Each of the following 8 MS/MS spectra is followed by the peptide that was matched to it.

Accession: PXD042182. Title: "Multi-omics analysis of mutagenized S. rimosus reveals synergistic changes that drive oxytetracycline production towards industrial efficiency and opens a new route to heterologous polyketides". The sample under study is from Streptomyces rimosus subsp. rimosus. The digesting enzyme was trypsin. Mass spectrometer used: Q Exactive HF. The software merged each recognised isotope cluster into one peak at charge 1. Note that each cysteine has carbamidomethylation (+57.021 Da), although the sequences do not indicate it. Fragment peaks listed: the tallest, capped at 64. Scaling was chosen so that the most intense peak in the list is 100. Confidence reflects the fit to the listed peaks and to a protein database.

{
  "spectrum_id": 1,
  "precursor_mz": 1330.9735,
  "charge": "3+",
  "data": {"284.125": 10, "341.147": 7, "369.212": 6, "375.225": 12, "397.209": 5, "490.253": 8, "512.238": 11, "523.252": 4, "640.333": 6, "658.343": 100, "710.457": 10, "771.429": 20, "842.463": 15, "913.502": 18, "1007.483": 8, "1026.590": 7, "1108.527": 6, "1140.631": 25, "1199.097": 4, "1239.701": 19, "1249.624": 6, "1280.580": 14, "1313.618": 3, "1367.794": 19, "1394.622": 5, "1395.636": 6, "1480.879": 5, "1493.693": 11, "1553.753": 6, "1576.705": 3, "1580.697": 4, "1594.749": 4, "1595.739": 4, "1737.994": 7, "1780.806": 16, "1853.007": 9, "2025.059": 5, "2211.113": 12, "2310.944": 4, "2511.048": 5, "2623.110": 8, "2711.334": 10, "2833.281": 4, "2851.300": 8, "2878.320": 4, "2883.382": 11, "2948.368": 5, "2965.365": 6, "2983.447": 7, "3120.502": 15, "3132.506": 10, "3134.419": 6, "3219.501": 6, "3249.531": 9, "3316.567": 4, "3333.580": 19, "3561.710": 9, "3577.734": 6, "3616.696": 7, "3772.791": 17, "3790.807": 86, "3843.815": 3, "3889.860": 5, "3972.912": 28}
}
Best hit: VTPDQSIEHTGDNVTGEGEGDDEQIKVNLAALPADIDK
Conf.: confident, 99%
PTMs: none
Elemental formula: C167H268N46O67
Matched intensity: 80%
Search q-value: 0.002
Protein: General stress protein 16U (yceD5, A0ABY3Z090)
Order taken from the database: V1-T2, P3-H9, G11-D12, G16-E17, G18-E19, G20-D21, E23-Q24, P33-A34, I36-K38
Matched peaks: PAD internal 284.13, PDQ internal 341.15, y3 375.23, LPAD internal 397.21, y4 490.25, PADID internal 512.24, b5-18 523.25, y6-18 640.33, y6 658.34, y7 771.43, y8 842.46, y9 913.50, b9 1007.48, y10 1026.59, b10 1108.53, y11 1140.63, y23^2 1199.10, y12 1239.70, y24^2 1249.62, b12 1280.58, y13 1367.79, b13 1394.62, b13 iso1 1395.64, y14 1480.88, b14 1493.69, b15 1594.75, b15 iso1 1595.74, y16 1737.99, b17 1780.81, y17 1853.01, y19 2025.06, y21 2211.11, b24 2511.05, y26 2711.33, b27-18 2833.28, b27 2851.30, y28 2883.38, b28 2965.37, b32-17 3316.57, b32 3333.58, y34-17 3561.71, b35 3616.70, y36-18 3772.79, y36 3790.81

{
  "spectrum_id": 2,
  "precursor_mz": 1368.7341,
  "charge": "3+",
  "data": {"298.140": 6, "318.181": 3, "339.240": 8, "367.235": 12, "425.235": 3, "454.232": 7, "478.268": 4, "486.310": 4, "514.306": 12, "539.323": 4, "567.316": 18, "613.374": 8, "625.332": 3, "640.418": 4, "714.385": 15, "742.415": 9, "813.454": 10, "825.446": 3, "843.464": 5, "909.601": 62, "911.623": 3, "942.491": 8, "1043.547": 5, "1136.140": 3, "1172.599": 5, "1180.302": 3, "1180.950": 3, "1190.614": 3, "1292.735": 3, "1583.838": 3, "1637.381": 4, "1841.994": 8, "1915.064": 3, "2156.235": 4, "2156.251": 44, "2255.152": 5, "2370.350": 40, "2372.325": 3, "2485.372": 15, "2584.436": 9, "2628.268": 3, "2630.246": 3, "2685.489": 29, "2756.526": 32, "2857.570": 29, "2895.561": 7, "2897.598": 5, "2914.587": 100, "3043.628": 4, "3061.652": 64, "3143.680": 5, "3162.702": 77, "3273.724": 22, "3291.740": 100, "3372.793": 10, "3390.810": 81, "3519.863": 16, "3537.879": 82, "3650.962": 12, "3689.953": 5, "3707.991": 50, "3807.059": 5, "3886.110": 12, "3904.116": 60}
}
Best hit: AEPVGLFVETFGTATVDVDKIETAITEVFDLRPAAIIR
Conf.: confident, 99%
PTMs: none
Elemental formula: C187H299N45O58
Matched intensity: 93%
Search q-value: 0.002
Protein: S-adenosylmethionine synthase (metK, A0ABY3ZBU8)
Order taken from the database: A1-E2, K20-I21, E22-D30, L31-R32, P33-R38
Matched peaks: b3 298.14, GLF internal 318.18, PVGL internal 367.24, b5 454.23, PVGLF internal 514.31, a6 539.32, b6 567.32, PVGLFV internal 613.37, y6 640.42, b7 714.39, y13-17^2 742.42, b8 813.45, y8 909.60, b9 942.49, b10 1043.55, y20^2 1136.14, b11-18 1172.60, b11 1190.61, y23^2 1292.74, y30-18^2 1637.38, y17 1915.06, y19 2156.25, y21 2370.35, y22 2485.37, y23 2584.44, y24 2685.49, y25 2756.53, y26 2857.57, y27-17 2897.60, y27 2914.59, y28-18 3043.63, y28 3061.65, y29 3162.70, y30-18 3273.72, y30 3291.74, y31-18 3372.79, y31 3390.81, y32-18 3519.86, y32 3537.88, y33 3650.96, y34-18 3689.95, y34 3707.99, y35 3807.06, y36-18 3886.11, y36 3904.12

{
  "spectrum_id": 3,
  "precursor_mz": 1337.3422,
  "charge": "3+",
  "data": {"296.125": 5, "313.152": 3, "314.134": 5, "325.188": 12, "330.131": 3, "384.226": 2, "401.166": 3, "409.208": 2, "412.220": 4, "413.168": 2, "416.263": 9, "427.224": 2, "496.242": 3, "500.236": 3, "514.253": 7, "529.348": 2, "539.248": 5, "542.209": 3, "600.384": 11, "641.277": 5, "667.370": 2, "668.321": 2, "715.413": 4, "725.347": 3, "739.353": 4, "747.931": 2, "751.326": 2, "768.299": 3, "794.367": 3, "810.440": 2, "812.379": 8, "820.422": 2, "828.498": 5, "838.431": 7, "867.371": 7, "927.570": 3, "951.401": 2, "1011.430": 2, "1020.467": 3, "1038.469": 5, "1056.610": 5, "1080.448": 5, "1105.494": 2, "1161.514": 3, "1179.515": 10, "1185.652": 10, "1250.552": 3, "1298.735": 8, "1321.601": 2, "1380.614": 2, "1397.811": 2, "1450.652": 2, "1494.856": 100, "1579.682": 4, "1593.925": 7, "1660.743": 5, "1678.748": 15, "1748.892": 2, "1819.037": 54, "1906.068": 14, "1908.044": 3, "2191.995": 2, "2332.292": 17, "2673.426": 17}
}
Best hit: VAEEAPAGSPEPDAEEVPDTLSPQVPVIEEVLDAIGIAR
Conf.: confident, 99%
PTMs: none
Elemental formula: C175H281N43O64
Matched intensity: 82%
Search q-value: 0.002
Protein: 5'-3' exonuclease (ypcP, A0ABY3ZAI6)
Order taken from the database: V1-A5, P6-A7, P10-E11, P12-D13, P18-L21, P23-Q24, G36-R39
Matched peaks: SPE-18 internal 296.13, SPQ internal 313.15, SPE internal 314.13, PQV internal 325.19, AEE internal 330.13, AEEA internal 401.17, SPQV internal 412.22, EPDA internal 413.17, y4 416.26, PDTL internal 427.22, b5 500.24, PDTLS internal 514.25, y5 529.35, PAGSPE internal 539.25, PDAEE internal 542.21, y6 600.38, PDAEEV internal 641.28, PVIEEV internal 667.37, b7 668.32, y7 715.41, b8 725.35, y14^2 747.93, b9-18 794.37, b9 812.38, y8 828.50, y9 927.57, b11-18 1020.47, b11 1038.47, y10 1056.61, y11 1185.65, b13 1250.55, y12 1298.74, b14 1321.60, y13 1397.81, b15 1450.65, y14 1494.86, b16 1579.68, y15 1593.93, b17-18 1660.74, b17 1678.75, y17 1819.04, y18 1906.07, b22 2192.00, y22 2332.29

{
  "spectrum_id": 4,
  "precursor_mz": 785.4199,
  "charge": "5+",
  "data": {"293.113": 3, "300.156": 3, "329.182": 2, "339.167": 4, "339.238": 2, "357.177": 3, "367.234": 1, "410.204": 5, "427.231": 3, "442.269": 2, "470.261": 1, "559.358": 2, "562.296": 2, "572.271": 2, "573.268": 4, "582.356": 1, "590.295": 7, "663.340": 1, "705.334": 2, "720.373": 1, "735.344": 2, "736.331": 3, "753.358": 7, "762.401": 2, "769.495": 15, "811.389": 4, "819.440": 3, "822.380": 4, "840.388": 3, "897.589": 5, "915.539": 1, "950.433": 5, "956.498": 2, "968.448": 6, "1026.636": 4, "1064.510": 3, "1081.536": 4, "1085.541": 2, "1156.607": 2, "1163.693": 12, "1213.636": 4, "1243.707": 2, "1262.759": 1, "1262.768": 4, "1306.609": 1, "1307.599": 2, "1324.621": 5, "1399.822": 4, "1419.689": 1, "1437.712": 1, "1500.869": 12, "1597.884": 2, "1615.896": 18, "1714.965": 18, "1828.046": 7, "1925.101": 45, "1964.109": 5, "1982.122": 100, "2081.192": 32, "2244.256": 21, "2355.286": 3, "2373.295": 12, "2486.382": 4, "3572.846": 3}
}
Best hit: QINAYYSQLGEGLLEYVGPLVDTHVHEKPLSIALR
Conf.: confident, 99%
PTMs: none
Elemental formula: C179H280N46O53
Matched intensity: 92%
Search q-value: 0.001
Protein: DNA-directed RNA polymerase subunit omega (rpoZ, A0ABY3ZAS0)
Order taken from the database: Q1-A4, G10-G12, P29-L30, S31-R35
Matched peaks: EY internal 293.11, LGE internal 300.16, SQL internal 329.18, b3-17 339.17, KPL internal 339.24, LGEG internal 357.18, VGPL internal 367.23, b4-17 410.20, b4 427.23, y5 559.36, a5 562.30, b5-17 573.27, b5 590.30, PLVDTH internal 663.34, b6-18 735.34, b6-17 736.33, b6 753.36, y7 769.50, b7-18 822.38, b7 840.39, y8 897.59, b8-18 950.43, b8 968.45, y9 1026.64, b9-17 1064.51, b9 1081.54, y10 1163.69, y11 1262.76, b12-18 1306.61, b12-17 1307.60, b12 1324.62, y12 1399.82, b13-18 1419.69, b13 1437.71, y13 1500.87, y14-18 1597.88, y14 1615.90, y15 1714.97, y16 1828.05, y17 1925.10, y18-18 1964.11, y18 1982.12, y19 2081.19, y20 2244.26, y21-18 2355.29, y21 2373.30, y22 2486.38

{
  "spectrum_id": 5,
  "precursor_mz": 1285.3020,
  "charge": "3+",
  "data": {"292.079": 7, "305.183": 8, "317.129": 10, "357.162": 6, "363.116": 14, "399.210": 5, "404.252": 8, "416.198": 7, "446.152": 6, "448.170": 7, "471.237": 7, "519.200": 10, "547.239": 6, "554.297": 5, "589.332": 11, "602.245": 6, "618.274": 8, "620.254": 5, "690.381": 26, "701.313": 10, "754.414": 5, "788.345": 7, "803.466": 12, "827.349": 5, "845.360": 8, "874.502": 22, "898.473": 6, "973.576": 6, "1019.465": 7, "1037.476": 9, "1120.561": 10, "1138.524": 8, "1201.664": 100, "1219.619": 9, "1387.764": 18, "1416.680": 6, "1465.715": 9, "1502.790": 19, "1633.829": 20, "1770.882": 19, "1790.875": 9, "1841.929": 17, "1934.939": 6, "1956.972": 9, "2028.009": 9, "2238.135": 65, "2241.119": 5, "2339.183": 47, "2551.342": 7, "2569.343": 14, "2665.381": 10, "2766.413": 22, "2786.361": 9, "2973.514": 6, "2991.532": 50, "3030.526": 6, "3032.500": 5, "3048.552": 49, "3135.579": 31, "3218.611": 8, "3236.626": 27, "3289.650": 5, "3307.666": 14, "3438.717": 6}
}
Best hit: VGVCMATSGPGATNLVTPIADAHMDSVPMVAITGQVASK
Conf.: confident, 99%
PTMs: only the fixed ones
Elemental formula: C163H273N45O54S4
Matched intensity: 85%
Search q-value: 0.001
Protein: Acetolactate synthase (ilvB2, A0ABY3YXL5)
Order taken from the database: V1-C4, P10-A12, P18-I19, S26-V27, P28-M29, G34-Q35, A37-K39
Matched peaks: CM internal 292.08, y3 305.18, GVC internal 317.13, CMA internal 363.12, PMVA internal 399.21, y4 404.25, b4 416.20, GVCM internal 448.17, b5 547.24, PGATNL internal 554.30, y6 589.33, b6 618.27, y7 690.38, b7-18 701.31, b8-18 788.35, y8 803.47, b9-18 845.36, y9 874.50, y10 973.58, y12 1201.66, y24^2 1219.62, y14 1387.76, b15 1416.68, y15 1502.79, y16 1633.83, y17 1770.88, y36-18^2 1790.88, y18 1841.93, y19 1956.97, y20 2028.01, y22 2238.14, y23 2339.18, y25 2551.34, y26 2665.38, y27 2766.41, y30-18 2973.51, y30 2991.53, y31-18 3030.53, y31 3048.55, y32 3135.58, y33-18 3218.61, y33 3236.63, y34-18 3289.65, y34 3307.67, y35 3438.72

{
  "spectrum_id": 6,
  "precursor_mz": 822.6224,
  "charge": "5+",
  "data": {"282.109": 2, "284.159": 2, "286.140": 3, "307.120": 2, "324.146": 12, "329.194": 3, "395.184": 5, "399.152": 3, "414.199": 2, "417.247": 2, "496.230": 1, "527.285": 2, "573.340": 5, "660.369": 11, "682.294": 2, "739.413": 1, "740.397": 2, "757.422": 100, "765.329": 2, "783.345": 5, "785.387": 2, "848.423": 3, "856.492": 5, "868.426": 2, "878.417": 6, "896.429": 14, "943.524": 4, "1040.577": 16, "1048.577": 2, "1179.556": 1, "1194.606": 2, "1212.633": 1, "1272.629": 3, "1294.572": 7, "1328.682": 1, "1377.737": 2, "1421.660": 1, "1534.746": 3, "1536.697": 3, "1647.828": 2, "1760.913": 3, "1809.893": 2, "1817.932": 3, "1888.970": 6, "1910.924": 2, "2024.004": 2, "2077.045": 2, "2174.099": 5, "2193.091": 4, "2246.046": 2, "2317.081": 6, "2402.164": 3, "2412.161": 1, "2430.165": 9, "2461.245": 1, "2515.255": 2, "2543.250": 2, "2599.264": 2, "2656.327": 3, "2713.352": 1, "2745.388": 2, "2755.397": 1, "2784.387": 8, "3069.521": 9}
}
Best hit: WHATGETLPDADLESLKEHDAILLGAIGDPSVPSGVLER
Conf.: confident, 99%
PTMs: none
Elemental formula: C181H286N48O61
Matched intensity: 82%
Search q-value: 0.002
Protein: 3-isopropylmalate dehydrogenase (leuB, A0ABY3Z2S9)
Order taken from the database: W1-H2, G5-E6, P9-A11, L13-E14, S15-D20, G28-D29, G35-V36, L37-R39
Matched peaks: PSV internal 284.16, IGD internal 286.14, b2 324.15, b3 395.18, PDAD internal 399.15, y3 417.25, b4 496.23, y5 573.34, y6 660.37, b6 682.29, y7-18 739.41, y7-17 740.40, y7 757.42, b7-18 765.33, b7 783.35, b23^3 848.42, y8 856.49, a8 868.43, b8-18 878.42, b8 896.43, y9 943.52, y10 1040.58, b11 1179.56, y12-18 1194.61, y12 1212.63, b12 1294.57, b24^2 1328.68, b14 1536.70, b20 2246.05, b21 2317.08, a22 2402.16, b22-18 2412.16, b22 2430.17, a23 2515.26, b23 2543.25, b24 2656.33, b25 2713.35, b26 2784.39, b29 3069.52

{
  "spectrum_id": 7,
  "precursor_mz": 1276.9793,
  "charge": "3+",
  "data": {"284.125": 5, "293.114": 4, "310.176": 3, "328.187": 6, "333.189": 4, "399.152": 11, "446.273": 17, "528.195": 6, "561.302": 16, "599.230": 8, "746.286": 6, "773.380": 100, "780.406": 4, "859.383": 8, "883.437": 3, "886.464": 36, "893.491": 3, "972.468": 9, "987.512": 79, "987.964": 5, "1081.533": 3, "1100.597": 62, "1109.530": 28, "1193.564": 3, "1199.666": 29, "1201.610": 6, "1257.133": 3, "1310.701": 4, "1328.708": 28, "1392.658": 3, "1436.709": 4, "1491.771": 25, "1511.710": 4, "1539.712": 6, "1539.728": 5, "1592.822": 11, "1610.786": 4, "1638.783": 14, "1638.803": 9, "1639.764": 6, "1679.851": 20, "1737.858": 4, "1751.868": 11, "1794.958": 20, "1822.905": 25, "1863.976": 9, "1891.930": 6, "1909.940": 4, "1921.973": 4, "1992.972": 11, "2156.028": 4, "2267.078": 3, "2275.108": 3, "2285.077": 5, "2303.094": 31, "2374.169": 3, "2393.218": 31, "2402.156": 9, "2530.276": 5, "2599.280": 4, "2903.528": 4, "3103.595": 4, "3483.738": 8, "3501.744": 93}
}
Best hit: EVVPEGDEAFILHPGEFVLASTYEVITLPDDIASR
Conf.: confident, 99%
PTMs: none
Elemental formula: C174H266N40O57
Matched intensity: 70%
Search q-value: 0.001
Protein: dCTP deaminase, dUMP-forming (dcd, A0ABY3Z410)
Order taken from the database: E1-V3, P4-D7, E8-A9, F10-L12, P14-V18, L19-A20, P29-D30, A33-R35
Matched peaks: PEG internal 284.13, YE internal 293.11, b3-18 310.18, b3 328.19, y3 333.19, PEGD internal 399.15, y4 446.27, PEGDE internal 528.20, y5 561.30, PEGDEA internal 599.23, y7 773.38, y8 886.46, y9 987.51, y10 1100.60, y11 1199.67, y23-17^2 1257.13, y12-18 1310.70, y12 1328.71, b13 1436.71, y13 1491.77, y14 1592.82, y15 1679.85, y17 1863.98, y22 2393.22, y23 2530.28, y26 2903.53, y28 3103.60, y32-18 3483.74, y32 3501.74

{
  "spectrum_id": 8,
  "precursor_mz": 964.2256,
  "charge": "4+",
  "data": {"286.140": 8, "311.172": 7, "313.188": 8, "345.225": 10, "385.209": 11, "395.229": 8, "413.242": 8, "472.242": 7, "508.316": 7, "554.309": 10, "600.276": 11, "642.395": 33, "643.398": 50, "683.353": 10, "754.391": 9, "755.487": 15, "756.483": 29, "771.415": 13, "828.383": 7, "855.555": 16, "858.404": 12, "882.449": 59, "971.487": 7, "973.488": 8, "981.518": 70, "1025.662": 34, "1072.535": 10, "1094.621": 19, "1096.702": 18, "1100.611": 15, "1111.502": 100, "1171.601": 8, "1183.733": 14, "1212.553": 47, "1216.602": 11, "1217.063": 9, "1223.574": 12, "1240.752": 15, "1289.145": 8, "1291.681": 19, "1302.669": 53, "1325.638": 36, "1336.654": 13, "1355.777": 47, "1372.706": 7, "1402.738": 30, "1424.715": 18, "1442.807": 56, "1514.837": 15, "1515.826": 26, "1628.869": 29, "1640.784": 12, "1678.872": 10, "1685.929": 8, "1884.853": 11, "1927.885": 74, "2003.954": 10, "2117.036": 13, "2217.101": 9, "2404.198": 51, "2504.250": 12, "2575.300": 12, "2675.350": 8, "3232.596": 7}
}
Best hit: IGHFVEAQVLQSLGVDYIDESEVLTPADEVNHSDK
Conf.: fairly confident, 90%
PTMs: none
Elemental formula: C169H261N43O60
Matched intensity: 32%
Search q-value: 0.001
Protein: Pyridoxal 5'-phosphate synthase subunit PdxS (pdxS, A0ABY3ZAM8)
Order taken from the database: I1-V5, L10-I18, D19-E20, S21-E22, P26-D28, E29-V30, N31-K35
Matched peaks: LGVD internal 385.21, b5 554.31, y5 600.28, b6 683.35, b7 754.39, y7 828.38, b8 882.45, b9 981.52, y10 1111.50, y11 1212.55, b12-18 1291.68, y12 1325.64, y13 1424.72, y15 1640.78, y17 1884.85